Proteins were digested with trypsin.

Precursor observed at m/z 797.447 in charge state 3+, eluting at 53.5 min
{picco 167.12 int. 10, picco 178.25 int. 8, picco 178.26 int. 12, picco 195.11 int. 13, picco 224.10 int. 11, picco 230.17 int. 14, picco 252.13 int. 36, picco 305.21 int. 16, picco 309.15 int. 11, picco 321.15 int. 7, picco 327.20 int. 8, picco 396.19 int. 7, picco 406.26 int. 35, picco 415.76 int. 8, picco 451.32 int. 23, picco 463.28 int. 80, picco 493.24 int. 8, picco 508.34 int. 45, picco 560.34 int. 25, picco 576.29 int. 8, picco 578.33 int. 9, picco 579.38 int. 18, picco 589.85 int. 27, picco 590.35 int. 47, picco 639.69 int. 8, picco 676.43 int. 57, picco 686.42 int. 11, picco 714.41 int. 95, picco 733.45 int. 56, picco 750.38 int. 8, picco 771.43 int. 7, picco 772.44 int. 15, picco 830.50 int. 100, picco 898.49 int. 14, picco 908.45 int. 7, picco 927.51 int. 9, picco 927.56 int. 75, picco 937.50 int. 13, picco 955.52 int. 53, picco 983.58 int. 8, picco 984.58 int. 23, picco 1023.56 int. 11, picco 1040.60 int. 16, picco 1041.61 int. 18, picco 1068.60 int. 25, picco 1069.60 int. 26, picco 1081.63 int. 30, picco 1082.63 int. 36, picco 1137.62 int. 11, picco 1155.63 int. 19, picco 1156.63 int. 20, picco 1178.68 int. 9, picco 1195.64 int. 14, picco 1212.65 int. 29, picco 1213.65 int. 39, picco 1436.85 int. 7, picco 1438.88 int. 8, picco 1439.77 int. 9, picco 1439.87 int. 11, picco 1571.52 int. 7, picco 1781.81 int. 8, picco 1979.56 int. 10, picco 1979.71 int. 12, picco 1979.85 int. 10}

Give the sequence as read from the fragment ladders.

For the precursor at m/z 797.447 in charge state 3+, the neutral mass is 2389.319 Da.

y ions in order from the C-terminus, measured from water plus a proton (19.018):
y1 451.32: +432.30 = K(+304.21)
y2 508.34: +57.02 = G
y3 579.38: +71.04 = A
y4 676.43: +97.05 = P
y5 733.45: +57.02 = G
y6 830.50: +97.05 = P
y7 927.56: +97.06 = P
y8 984.58: +57.02 = G
y9 1081.63: +97.05 = P
y10 1178.68: +97.05 = P
MH+ - last y ion: 1211.65 = residues not identified by this step

In the b series, reading runs from the N-terminus and begins at a proton (1.007):
b1 406.26: +405.25 = T with the terminal +304.21
b2 463.28: +57.02 = G
b3 560.34: +97.06 = P
b5 714.41: +154.07 = a gap that could be G + P
b7 898.49: +184.08 = a gap that could be P + S
b8 955.52: +57.03 = G
b9 1068.60: +113.08 = L/I
b10 1155.63: +87.03 = S
b11 1212.65: +57.02 = G

That gives [+304.2071]-TGP[154.07 Da][184.08 Da]GLSGPPGPPGPAGK[+304.2071]; these steps do not settle the rest. Read L as L or I.

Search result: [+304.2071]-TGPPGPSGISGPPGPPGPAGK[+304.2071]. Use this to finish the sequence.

The gap of 154.07 is PG, calculated 154.074.
The gap of 184.08 is PS, calculated 184.085.
Its calculated mass is 2389.325 Da, and the precursor gives 2389.319.

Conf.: 99%
Peak annotations: 451.32 [y1] | 508.34 [y2] | 579.38 [y3] | 676.43 [y4] | 733.45 [y5] | 830.50 [y6] | 415.76 [y6++] | 927.56 [y7] | 984.58 [y8] | 1081.63 [y9] | 1178.68 [y10] | 589.85 [y10++] | 406.26 [b1] | 463.28 [b2] | 560.34 [b3] | 714.41 [b5] | 898.49 [b7] | 955.52 [b8] | 1068.60 [b9] | 1155.63 [b10] | 1212.65 [b11] | 937.50 [b8-H2O] | 1137.62 [b10-H2O] | 686.42 [a5] | 1040.60 [a9] | 167.12 [int PP-CO] | 195.11 [int PP] | 252.13 [int GPP] | 309.15 [int GPPG] | 396.19 [int PGPSG] | 493.24 [int PPGPSG] | 305.21 [whole tag] | 1041.61 [a9 13C] | 1069.60 [b9 13C] | 1082.63 [y9 13C] | 1156.63 [b10 13C] | 1213.65 [b11 13C]